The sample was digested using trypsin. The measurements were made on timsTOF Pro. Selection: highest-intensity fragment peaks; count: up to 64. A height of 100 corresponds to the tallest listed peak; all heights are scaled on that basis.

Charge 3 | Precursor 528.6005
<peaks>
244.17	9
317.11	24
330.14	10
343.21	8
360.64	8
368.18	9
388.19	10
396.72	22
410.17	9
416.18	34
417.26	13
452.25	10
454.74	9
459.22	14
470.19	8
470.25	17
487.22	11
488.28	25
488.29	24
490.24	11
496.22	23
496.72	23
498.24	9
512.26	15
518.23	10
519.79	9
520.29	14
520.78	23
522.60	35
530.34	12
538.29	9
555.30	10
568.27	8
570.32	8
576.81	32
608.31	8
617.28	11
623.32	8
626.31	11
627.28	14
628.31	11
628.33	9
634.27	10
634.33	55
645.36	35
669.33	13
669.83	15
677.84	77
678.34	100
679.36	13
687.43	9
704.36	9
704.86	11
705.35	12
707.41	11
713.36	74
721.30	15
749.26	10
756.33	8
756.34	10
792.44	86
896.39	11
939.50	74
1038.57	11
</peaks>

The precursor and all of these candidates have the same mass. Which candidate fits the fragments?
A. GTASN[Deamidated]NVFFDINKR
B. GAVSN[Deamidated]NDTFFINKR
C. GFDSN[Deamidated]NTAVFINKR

A
Ion matches (b and y): 14 for A, 4 for B and 3 for C.

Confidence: high, 90%
Not ruled out: GTASNN[Deamidated]VFFDINKR (very low, 10%)
Fragment ions (top candidate): internal SN[Deamidated]N at 317.11; y6++ at 396.72; internal SN[Deamidated]NV at 416.18; y3 at 417.26; y7++ at 470.25; y8++ at 519.79; parent-H2O+++ at 522.60; y4 at 530.34; y9++ at 576.81; b7-H2O at 627.28; y10++ at 634.33; y5 at 645.36; y11-NH3++ at 669.33; y11-NH3++ iso1 at 669.83; y11++ at 677.84; y11++ iso1 at 678.34; y12-H2O++ at 704.36; y12-NH3++ at 704.86; b13++ at 705.35; y12++ at 713.36; y6 at 792.44; y7 at 939.50; y8 at 1038.57